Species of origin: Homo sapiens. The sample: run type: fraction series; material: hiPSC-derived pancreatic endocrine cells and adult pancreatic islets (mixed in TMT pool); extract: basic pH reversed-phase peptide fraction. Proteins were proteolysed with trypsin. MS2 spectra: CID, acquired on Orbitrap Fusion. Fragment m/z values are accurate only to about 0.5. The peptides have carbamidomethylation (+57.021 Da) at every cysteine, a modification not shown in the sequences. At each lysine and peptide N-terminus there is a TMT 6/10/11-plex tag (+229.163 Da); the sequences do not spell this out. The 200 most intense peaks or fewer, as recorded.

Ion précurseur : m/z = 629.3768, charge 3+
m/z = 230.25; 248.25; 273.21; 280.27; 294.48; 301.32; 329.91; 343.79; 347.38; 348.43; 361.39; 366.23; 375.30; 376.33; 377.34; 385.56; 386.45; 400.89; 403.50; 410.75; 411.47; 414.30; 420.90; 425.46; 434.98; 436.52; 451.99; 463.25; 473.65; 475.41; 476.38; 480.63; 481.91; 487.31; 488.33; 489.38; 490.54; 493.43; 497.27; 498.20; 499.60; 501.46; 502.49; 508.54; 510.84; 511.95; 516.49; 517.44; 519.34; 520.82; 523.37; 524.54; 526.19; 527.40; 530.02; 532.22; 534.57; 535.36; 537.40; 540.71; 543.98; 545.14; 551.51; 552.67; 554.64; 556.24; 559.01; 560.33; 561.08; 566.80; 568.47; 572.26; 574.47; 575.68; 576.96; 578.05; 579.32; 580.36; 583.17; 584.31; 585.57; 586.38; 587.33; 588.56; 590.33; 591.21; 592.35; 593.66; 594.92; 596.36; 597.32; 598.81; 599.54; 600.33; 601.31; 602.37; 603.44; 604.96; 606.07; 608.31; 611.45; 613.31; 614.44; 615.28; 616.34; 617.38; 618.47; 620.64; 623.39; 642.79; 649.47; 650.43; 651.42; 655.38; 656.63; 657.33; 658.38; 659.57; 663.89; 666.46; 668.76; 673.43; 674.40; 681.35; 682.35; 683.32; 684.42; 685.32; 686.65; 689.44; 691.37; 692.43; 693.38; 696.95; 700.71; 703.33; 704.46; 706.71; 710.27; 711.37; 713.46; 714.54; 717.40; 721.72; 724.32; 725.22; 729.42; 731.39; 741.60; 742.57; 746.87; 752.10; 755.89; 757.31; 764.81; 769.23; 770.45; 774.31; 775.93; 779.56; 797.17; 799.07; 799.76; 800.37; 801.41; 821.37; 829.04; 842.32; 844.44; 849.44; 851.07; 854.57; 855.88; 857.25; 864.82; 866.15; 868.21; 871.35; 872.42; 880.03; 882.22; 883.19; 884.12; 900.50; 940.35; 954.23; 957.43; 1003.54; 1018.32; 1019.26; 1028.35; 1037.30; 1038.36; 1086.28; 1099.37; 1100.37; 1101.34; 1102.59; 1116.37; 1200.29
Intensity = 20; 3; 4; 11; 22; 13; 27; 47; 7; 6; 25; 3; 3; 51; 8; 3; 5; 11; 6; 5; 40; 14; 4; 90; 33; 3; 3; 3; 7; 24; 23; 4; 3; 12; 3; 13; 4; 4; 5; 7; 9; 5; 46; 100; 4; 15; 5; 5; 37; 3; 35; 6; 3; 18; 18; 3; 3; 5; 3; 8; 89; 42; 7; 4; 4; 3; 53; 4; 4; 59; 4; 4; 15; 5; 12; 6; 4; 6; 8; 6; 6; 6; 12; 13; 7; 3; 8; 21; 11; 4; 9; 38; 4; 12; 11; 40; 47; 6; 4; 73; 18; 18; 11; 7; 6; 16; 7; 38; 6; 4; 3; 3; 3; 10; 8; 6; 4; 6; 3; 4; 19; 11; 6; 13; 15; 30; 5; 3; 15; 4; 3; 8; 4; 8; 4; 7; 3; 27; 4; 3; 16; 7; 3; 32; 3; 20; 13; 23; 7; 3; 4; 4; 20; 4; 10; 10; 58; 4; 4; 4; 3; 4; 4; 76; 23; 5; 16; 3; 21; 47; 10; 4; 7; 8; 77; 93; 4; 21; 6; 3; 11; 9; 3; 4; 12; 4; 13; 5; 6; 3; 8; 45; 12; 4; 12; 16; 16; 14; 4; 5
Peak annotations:
mz,ion
376.33,y1
523.37,y2
683.32,y3
770.45,y4
519.34,y7++
294.48,b1++
686.65,b2
343.79,b2++
849.44,b3
425.46,b3++
502.49,b5++
559.01,b6++
602.37,b7++
682.35,b8++
755.89,b9++
673.43,b8-H2O++
377.34,y1 isotope
524.54,y2 isotope
684.42,y3 isotope
Top hit: KVYPGLSCFK (99%)
Formula: C80[13C]12H147N16[15N]3O20S | Error: -1.0 ppm | Explained intensity: 22% | Bond coverage: 8 of 9 | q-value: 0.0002 | Measured neutral mass: 1885.109 Da